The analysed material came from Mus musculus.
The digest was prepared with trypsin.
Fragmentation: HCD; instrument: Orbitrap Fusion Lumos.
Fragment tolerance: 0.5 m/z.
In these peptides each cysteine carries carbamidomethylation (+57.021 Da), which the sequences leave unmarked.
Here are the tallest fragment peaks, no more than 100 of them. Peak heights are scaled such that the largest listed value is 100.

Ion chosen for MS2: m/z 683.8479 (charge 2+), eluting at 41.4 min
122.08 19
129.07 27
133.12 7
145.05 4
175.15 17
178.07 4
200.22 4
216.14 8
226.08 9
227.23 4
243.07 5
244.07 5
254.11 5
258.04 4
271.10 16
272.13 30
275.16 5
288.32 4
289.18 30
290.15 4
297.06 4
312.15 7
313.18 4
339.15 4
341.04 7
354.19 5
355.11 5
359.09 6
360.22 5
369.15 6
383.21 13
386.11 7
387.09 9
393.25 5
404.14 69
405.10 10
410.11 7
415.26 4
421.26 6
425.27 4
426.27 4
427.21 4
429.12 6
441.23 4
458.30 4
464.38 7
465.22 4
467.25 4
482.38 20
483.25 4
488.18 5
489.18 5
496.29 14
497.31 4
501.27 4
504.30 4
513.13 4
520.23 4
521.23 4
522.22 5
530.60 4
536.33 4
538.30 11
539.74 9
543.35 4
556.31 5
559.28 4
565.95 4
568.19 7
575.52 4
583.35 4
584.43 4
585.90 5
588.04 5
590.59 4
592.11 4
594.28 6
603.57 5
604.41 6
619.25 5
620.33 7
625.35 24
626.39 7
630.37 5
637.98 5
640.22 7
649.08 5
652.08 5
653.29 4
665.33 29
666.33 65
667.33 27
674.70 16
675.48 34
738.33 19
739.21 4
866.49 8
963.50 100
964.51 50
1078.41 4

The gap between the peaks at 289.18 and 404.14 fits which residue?
The difference is 114.96, which corresponds to aspartate (D), residue mass 115.03.

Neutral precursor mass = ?
1365.681 Da, obtained as 2 × (m/z − 1.00728).

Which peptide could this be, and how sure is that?
CKDPQLEIAHR (0.99)

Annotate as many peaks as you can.
133.12 a1, 175.15 y1, 271.10 b2-H2O, 272.13 b2-NH3, 289.18 b2, 312.15 y2, 383.21 y3, 386.11 b3-H2O, 387.09 b3-NH3, 404.14 b3, 405.10 b3 M+1, 482.38 y8^2+, 496.29 y4, 497.31 y4 M+1, 501.27 b4, 539.74 y9^2+, 625.35 y5, 626.39 y5 M+1, 674.70 prec-H2O^2+, 738.33 y6, 739.21 y6 M+1, 866.49 y7, 963.50 y8, 964.51 y8 M+1

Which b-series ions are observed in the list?
b2, b3 and b4.